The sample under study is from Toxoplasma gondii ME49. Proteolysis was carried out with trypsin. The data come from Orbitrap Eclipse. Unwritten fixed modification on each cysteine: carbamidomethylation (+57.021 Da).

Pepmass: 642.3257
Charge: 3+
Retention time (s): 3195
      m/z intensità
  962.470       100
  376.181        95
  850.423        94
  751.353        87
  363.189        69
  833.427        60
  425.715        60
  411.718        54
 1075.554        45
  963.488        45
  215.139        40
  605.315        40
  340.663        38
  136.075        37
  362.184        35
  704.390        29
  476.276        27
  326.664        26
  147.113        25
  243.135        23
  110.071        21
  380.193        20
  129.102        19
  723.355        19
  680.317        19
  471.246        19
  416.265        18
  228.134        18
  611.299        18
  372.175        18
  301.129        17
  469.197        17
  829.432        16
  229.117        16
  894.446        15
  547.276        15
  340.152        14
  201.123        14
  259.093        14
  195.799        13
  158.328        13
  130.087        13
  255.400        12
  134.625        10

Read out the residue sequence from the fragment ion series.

From precursor m/z 642.3257 and charge 3+, the neutral mass comes to 1923.955 Da.

Reading from the C-terminal end, the y series starts at water plus a proton (19.018):
y1 147.113: +128.095 = K
y3 363.189: +216.076 = a gap, perhaps D + T, or E + S
y4 476.276: +113.087 = L/I
y5 605.315: +129.039 = E
y6 704.390: +99.075 = V
y7 833.427: +129.037 = E
y8 962.470: +129.043 = E
y9 1075.554: +113.084 = L/I
Difference between MH+ and the last y ion: 849.41 = an unassigned stretch

Reading the b ions from the N-terminus, with a proton (1.007) as the start:
b2 243.135: +242.128 = a gap, perhaps E + L/I, or K + N
b3 380.193: +137.058 = H
b5 680.317: +300.124 = a gap, perhaps H + Y, or N + W
b6 751.353: +71.036 = A
b7 850.423: +99.070 = V

That gives [gap 242.128]H[gap 300.124]AVLEEVEL[gap 216.076]K; these steps do not settle the rest. Read L as L or I.

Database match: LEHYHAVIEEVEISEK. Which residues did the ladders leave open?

LE accounts for the 242.128 gap (calc. 242.127).
YH accounts for the 300.124 gap (calc. 300.122).
SE accounts for the 216.076 gap (calc. 216.075).
Peptide mass: 1923.958 Da (calculated).

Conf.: near certain, 99%
Ions assigned: imm. H (110.07), y1-H2O (129.10), y1-NH3 (130.09), imm. Y (136.08), y1 (147.11), int. IS (201.12), a2 (215.14), int. EV (229.12), b2 (243.14), int. EE (259.09), int. HY (301.13), b5 2+ (340.66), b3-H2O (362.18), y3 (363.19), int. IEE (372.18), b6 2+ (376.18), b3 (380.19), b7 2+ (425.72), int. VIEE (471.25), y4 (476.28), y5 (605.32), b10 2+ (611.30), b5 (680.32), y6 (704.39), a6 (723.36), b6 (751.35), y7 (833.43), b7 (850.42), y8 (962.47), y9 (1075.55)